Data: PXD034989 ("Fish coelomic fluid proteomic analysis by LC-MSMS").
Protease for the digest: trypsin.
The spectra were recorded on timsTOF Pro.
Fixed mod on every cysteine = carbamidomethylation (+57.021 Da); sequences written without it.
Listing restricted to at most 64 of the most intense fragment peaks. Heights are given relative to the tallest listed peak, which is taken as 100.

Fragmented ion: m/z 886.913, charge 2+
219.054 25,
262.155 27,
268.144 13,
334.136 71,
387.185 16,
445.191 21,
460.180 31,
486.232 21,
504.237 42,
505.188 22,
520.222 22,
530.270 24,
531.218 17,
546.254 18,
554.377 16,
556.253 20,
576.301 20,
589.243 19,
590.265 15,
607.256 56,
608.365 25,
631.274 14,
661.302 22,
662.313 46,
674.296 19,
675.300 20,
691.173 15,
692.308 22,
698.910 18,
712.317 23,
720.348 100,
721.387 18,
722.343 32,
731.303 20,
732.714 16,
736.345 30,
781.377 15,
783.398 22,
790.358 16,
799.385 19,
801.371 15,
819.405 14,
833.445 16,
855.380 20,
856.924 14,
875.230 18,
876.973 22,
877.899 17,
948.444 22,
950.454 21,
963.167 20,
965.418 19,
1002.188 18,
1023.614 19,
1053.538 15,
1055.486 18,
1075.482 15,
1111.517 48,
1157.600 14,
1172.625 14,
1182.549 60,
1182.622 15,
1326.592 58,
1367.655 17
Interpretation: FADLGSAYEVLSDEEK
P(correct): 99%
Alternatives: n/a
Mods: none
Elemental formula: C78H117N17O30
Theoretical neutral mass: 1771.8152 Da
Share of listed intensity explained: 42%
Cleavages seen: 10 of 15
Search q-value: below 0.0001
Precursor neutral mass: 1771.811 Da
Order not fixed by the main ion series: F1-D3, D13-K16
Annotation:
720.348: y6
334.136: b3
1182.549: y10
1326.592: y12
607.256: y5
1111.517: y9
662.313: b7
504.237: b5
948.444: y8
520.222: y4
486.232: b5-H2O
445.191: int. LSDE
556.253: y9^2+
589.243: y5-H2O
877.899: parent-H2O^2+
387.185: y3-H2O
819.405: y7